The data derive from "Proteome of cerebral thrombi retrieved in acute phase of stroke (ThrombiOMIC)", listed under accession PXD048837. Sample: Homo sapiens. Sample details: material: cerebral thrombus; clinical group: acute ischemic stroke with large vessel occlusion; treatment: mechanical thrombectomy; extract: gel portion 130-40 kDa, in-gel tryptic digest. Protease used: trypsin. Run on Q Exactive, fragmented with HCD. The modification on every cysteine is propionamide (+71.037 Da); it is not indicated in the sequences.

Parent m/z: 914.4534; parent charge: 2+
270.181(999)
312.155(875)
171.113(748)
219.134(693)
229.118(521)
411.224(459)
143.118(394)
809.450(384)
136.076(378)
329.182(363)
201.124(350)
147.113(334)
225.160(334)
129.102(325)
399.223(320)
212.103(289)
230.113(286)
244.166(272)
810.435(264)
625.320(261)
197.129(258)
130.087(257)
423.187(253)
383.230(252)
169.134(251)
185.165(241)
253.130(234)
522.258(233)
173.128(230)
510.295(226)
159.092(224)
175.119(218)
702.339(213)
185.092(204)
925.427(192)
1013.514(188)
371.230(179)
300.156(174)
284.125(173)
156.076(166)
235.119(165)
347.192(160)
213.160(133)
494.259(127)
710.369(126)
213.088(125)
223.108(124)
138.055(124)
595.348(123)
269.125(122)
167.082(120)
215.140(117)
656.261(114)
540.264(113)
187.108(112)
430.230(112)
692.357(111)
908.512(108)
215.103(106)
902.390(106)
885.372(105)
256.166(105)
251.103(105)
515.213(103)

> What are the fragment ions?
* 219.134 = y2 +TV
* 347.192 = y3 +Q
* 171.113 = b2 +GL
* 270.181 = b3 +V
* 399.223 = b4 +E
* 595.348 = b6 +PV
* 710.369 = b7 +D
* 809.450 = b8 +V
* 908.512 = b9 +V
* 201.124 = y2-18
* 329.182 = y3-18
* 430.230 = y4-18
* 902.390 = y9-18
* 692.357 = b7-18
* 143.118 = a2
* 371.230 = a4
* 312.155 = internal PVD
* 411.224 = internal PVDV
* 510.295 = internal PVDVV
* 625.320 = internal PVDVVD

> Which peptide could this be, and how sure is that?
GLVEPVDVVDNADGTQTV
Match confidence: 99%

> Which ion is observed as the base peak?
At m/z 270.181 the ion is b3, which denotes the first 3 residues (GLV), charge 1+.

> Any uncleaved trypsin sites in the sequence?
No missed sites.

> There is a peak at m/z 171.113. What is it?
Peak m/z 171.113 -> b2: the first 2 residues (GL), charge 1+.